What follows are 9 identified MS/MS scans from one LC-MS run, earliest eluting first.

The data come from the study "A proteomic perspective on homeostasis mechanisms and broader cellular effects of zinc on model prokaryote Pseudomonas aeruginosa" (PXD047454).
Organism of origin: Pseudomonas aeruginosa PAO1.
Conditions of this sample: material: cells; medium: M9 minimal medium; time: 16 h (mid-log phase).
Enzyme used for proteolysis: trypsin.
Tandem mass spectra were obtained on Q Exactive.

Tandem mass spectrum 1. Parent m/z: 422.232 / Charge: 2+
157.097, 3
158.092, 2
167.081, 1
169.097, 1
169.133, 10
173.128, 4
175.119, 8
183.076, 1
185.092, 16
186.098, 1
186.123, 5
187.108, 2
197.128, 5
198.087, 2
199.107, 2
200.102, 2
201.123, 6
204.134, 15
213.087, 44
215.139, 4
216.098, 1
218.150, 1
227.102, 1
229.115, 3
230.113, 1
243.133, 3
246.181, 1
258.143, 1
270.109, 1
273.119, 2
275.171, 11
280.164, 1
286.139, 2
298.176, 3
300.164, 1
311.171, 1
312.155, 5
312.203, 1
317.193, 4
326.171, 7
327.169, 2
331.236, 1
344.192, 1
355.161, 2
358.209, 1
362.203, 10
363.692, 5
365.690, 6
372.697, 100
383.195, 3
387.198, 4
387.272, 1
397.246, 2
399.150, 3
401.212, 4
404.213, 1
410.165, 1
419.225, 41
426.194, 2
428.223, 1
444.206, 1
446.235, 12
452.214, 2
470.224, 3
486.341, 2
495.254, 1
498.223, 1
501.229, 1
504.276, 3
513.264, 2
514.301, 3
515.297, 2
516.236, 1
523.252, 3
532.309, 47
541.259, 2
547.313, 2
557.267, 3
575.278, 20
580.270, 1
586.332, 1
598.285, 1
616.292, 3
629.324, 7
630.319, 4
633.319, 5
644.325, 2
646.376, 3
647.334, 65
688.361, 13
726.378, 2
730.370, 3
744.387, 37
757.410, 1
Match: VPDIGSAGK [99%]
Calculated monoisotopic mass: 842.4498 Da
Explained intensity: 72%
Protein match: Dihydrolipoyllysine-residue acetyltransferase component of pyruvate dehydrogenase complex (aceF, Q59638)
Position in protein: 124-132
Measured neutral mass: 842.449 Da
Peak identities:
204.134	y(2)
275.171	y(3)
362.203	y(4)
419.225	y(5)
532.309	y(6)
647.334	y(7)
744.387	y(8)
372.697	y(8)++
197.128	b(2)
312.155	b(3)
186.123	y(2)-H2O
187.108	y(2)-NH3
258.143	y(3)-NH3
344.192	y(4)-H2O
401.212	y(5)-H2O
514.301	y(6)-H2O
629.324	y(7)-H2O
726.378	y(8)-H2O
363.692	y(8)-H2O++
169.133	a(2)
185.092	internal PD-CO
198.087	internal GSA-H2O
213.087	internal PD
216.098	internal GSA
273.119	internal GSAG
286.139	internal DIG
326.171	internal PDI
383.195	internal PDIG
470.224	internal PDIGS
541.259	internal PDIGSA
186.098	internal PD-CO 13C

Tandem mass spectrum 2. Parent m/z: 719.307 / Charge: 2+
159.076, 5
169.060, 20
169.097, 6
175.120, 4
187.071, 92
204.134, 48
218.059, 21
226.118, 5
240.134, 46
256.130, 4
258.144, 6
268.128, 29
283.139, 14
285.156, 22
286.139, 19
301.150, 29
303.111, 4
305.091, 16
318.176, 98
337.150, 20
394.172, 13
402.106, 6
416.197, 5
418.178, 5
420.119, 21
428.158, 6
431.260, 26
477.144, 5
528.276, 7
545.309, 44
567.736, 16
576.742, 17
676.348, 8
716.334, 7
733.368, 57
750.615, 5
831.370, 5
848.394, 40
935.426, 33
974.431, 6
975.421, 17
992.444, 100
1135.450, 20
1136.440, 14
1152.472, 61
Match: EGVC(cam)GSDGMNINGK [99%]
Calculated monoisotopic mass: 1436.6024 Da
Explained intensity: 86%
Protein match: Succinate dehydrogenase iron-sulfur subunit (sdhB, Q9I3D4)
Position in protein: 55-68
Measured neutral mass: 1436.599 Da
Peak identities:
204.134	y(2)
318.176	y(3)
431.260	y(4)
545.309	y(5)
676.348	y(6)
733.368	y(7)
848.394	y(8)
935.426	y(9)
992.444	y(10)
1152.472	y(11)
576.742	y(11)++
187.071	b(2)
286.139	b(3)
301.150	y(3)-NH3
528.276	y(5)-NH3
716.334	y(7)-NH3
831.370	y(8)-NH3
974.431	y(10)-H2O
975.421	y(10)-NH3
1135.450	y(11)-NH3
567.736	y(11)-H2O++
169.060	b(2)-H2O
268.128	b(3)-H2O
428.158	b(4)-H2O
159.076	a(2)
258.144	a(3)
218.059	internal C(cam)G
285.156	internal ING
303.111	internal GMN
305.091	internal C(cam)GS
416.197	internal GMNI
420.119	internal C(cam)GSD

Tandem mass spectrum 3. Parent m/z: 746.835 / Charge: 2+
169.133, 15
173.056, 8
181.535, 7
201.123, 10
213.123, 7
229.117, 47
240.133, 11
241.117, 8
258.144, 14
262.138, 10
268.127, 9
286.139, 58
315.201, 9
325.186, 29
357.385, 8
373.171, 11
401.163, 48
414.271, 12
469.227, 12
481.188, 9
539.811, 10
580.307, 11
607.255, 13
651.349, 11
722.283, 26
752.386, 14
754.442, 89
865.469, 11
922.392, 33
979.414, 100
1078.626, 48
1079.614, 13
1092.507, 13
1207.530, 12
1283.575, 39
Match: GDLDLGSLDSEEDK [99%]
Calculated monoisotopic mass: 1491.6577 Da
Explained intensity: 53%
Protein match: Chaperone protein HtpG (htpG, Q9I3C5)
Position in protein: 492-505
Measured neutral mass: 1491.655 Da
Peak identities:
262.138	y(2)
607.255	y(5)
722.283	y(6)
922.392	y(8)
979.414	y(9)
1092.507	y(10)
1207.530	y(11)
173.056	b(2)
286.139	b(3)
401.163	b(4)
373.171	y(3)-H2O
268.127	b(3)-H2O
258.144	a(3)
201.123	internal SL
229.117	internal DL

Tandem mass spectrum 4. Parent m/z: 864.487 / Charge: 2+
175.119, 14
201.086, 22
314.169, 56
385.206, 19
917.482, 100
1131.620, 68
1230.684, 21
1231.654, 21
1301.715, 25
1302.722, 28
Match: EAIIAVTIPERPGSFK [90%]
Calculated monoisotopic mass: 1726.9618 Da
Explained intensity: 86%
Protein match: L-threonine dehydratase (ilvA1, Q9I6G0)
Position in protein: 328-343
Measured neutral mass: 1726.959 Da
Peak identities:
917.482	y(8)
1131.620	y(10)
1230.684	y(11)
1301.715	y(12)
201.086	b(2)
314.169	b(3)
1302.722	y(12) 13C

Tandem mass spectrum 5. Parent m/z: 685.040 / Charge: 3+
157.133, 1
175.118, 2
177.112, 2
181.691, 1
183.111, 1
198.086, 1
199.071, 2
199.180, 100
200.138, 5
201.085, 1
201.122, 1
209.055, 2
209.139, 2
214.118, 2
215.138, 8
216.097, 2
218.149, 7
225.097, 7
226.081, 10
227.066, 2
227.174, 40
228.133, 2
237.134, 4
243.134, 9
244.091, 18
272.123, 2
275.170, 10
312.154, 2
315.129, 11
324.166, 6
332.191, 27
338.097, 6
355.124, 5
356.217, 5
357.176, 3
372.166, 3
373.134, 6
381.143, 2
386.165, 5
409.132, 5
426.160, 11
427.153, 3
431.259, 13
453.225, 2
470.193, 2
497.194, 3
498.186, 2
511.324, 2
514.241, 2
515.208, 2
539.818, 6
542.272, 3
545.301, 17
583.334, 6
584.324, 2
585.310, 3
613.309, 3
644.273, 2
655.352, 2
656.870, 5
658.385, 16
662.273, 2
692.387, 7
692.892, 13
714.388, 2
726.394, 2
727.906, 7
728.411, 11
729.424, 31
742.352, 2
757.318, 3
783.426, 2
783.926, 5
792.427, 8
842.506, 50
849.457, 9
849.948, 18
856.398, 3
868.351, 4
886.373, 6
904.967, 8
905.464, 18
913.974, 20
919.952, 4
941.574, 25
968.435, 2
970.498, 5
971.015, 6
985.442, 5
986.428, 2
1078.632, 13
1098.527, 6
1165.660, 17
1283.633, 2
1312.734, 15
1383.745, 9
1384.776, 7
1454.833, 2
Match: LLENEAAFSHVIALNVGGAK [99%]
Calculated monoisotopic mass: 2052.1004 Da
Explained intensity: 76%
Protein match: Large ribosomal subunit protein bL25 (rplY, Q9HVC4)
Position in protein: 53-72
Measured neutral mass: 2052.098 Da
Peak identities:
218.149	y(2)
275.170	y(3)
332.191	y(4)
431.259	y(5)
545.301	y(6)
658.385	y(7)
729.424	y(8)
842.506	y(9)
941.574	y(10)
1078.632	y(11)
539.818	y(11)++
1165.660	y(12)
583.334	y(12)++
1312.734	y(13)
656.870	y(13)++
692.387	y(14)++
727.906	y(15)++
792.427	y(16)++
913.974	y(18)++
227.174	b(2)
356.217	b(3)
200.138	y(2)-H2O
201.122	y(2)-NH3
783.426	y(16)-H2O++
904.967	y(18)-H2O++
905.464	y(18)-NH3++
199.180	a(2)
201.085	internal EA
209.139	internal HV-CO
214.118	internal NV
215.138	internal LE-CO
216.097	internal EN-CO
225.097	internal SH
226.081	internal EN-H2O
228.133	internal LN
237.134	internal HV
243.134	internal LE
244.091	internal EN
272.123	internal EAA
315.129	internal NEA
324.166	internal SHV
355.124	internal ENE-H2O
357.176	internal LEN
372.166	internal FSH
373.134	internal ENE
386.165	internal NEAA
728.411	y(15)++ 13C

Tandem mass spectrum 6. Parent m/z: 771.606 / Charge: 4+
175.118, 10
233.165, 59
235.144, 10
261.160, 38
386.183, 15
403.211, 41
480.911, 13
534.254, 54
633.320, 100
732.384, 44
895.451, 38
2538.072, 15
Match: FILSDSNSSALVHEADNDDSAYVVMPMR [90%]
Calculated monoisotopic mass: 3082.4012 Da
Explained intensity: 91%
Protein match: Beta sliding clamp (dnaN, Q9I7C4)
Position in protein: 339-366
Measured neutral mass: 3082.395 Da
Peak identities:
175.118	y(1)
403.211	y(3)
534.254	y(4)
633.320	y(5)
732.384	y(6)
895.451	y(7)
261.160	b(2)
386.183	y(3)-NH3
233.165	a(2)

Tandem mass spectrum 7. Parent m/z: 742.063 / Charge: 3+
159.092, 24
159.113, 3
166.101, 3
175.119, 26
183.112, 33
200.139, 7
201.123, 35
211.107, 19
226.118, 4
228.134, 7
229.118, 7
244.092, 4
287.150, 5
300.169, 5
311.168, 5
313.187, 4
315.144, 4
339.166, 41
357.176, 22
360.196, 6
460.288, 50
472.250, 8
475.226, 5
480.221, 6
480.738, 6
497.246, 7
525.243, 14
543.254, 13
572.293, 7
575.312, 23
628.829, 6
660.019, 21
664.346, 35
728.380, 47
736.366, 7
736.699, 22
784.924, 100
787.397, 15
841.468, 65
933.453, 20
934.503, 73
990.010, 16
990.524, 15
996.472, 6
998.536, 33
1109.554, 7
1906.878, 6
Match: EVQWLLQALAERPDDTALR [99%]
Calculated monoisotopic mass: 2223.1648 Da
Explained intensity: 79%
Protein match: Tetratricopeptide repeat protein (PA1069, Q9I4Q5)
Position in protein: 387-405
Measured neutral mass: 2223.167 Da
Peak identities:
175.119	y(1)
460.288	y(4)
575.312	y(5)
787.397	y(7)
472.250	y(8)++
572.293	y(10)++
628.829	y(11)++
664.346	y(12)++
728.380	y(13)++
784.924	y(14)++
841.468	y(15)++
934.503	y(16)++
998.536	y(17)++
229.118	b(2)
357.176	b(3)
543.254	b(4)
990.010	y(17)-NH3++
211.107	b(2)-H2O
339.166	b(3)-H2O
525.243	b(4)-H2O
201.123	a(2)
200.139	internal VQ-CO
228.134	internal VQ
287.150	internal QW-CO
300.169	internal WL
313.187	internal LQA
315.144	internal QW
159.092	immonium W

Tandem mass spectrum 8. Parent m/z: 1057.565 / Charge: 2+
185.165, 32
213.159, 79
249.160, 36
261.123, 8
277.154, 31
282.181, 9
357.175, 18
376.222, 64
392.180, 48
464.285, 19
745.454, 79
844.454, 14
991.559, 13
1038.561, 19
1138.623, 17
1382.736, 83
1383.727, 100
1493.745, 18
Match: LVYLDQPFTYEPLAFGLK [90%]
Calculated monoisotopic mass: 2113.1136 Da
Explained intensity: 78%
Protein match: Probable binding protein component of ABC transporter (PA5076, Q9HUA7)
Position in protein: 208-225
Measured neutral mass: 2113.115 Da
Peak identities:
464.285	y(4)
745.454	y(7)
1138.623	y(10)
1382.736	y(12)
213.159	b(2)
376.222	b(3)
1493.745	y(13)-NH3
185.165	a(2)
249.160	internal YL-CO
277.154	internal YL
282.181	internal PLA
357.175	internal LDQ
392.180	internal YLD

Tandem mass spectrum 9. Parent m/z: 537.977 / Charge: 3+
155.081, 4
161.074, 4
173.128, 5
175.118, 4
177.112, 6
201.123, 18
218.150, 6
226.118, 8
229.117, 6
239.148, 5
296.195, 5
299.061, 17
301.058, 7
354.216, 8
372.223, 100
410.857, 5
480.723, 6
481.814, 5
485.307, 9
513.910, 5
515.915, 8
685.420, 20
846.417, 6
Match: AGIGMLDGVLSLIPGAK [90%]
Calculated monoisotopic mass: 1610.9066 Da
Explained intensity: 67%
Protein match: Uracil phosphoribosyltransferase (upp, Q9HVE6)
Position in protein: 79-95
Measured neutral mass: 1610.909 Da
Peak identities:
218.150	y(2)
372.223	y(4)
485.307	y(5)
685.420	y(7)
201.123	y(2)-NH3
354.216	y(4)-H2O
155.081	internal PG
226.118	internal PGA
229.117	internal LD